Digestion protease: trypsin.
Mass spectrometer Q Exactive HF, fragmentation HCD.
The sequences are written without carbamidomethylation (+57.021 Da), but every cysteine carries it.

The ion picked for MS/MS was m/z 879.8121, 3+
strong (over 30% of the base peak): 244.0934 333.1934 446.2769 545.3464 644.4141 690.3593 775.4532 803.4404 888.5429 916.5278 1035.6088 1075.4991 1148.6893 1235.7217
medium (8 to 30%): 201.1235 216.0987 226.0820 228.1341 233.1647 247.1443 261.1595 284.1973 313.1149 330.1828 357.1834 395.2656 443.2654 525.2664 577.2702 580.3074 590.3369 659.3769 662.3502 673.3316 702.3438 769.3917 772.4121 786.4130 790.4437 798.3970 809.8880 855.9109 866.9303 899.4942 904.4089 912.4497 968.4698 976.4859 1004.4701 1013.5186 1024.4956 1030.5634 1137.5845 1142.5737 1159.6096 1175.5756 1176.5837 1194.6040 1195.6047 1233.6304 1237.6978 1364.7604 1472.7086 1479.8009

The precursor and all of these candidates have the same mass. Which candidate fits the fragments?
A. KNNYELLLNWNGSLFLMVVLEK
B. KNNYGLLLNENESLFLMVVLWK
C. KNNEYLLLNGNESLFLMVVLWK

B
The counts of b and y ions that match are 2 for A, 18 for B and 13 for C.

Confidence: 0.99
Assignments: internal-SL = 201.1235, internal-NE-CO = 216.0987, internal-NE-H2O = 226.0820, internal-LN = 228.1341, internal-LF-CO = 233.1647, internal-NE = 244.0934, internal-LF = 261.1595, internal-GLL = 284.1973, internal-MVV = 330.1828, y2 = 333.1934, b3 = 357.1834, internal-LMVV = 443.2654, y3 = 446.2769, y4 = 545.3464, b5 = 577.2702, b10++ = 580.3074, y5 = 644.4141, b6-NH3 = 673.3316, b6 = 690.3593, y6 = 775.4532, b7-NH3 = 786.4130, b7 = 803.4404, b15-NH3++ = 866.9303, y7 = 888.5429, b8-NH3 = 899.4942, b8 = 916.5278, b9 = 1030.5634, y8 = 1035.6088, b10-NH3 = 1142.5737, y9 = 1148.6893, b10 = 1159.6096, y10 = 1235.7217, y11 = 1364.7604, b13-NH3 = 1472.7086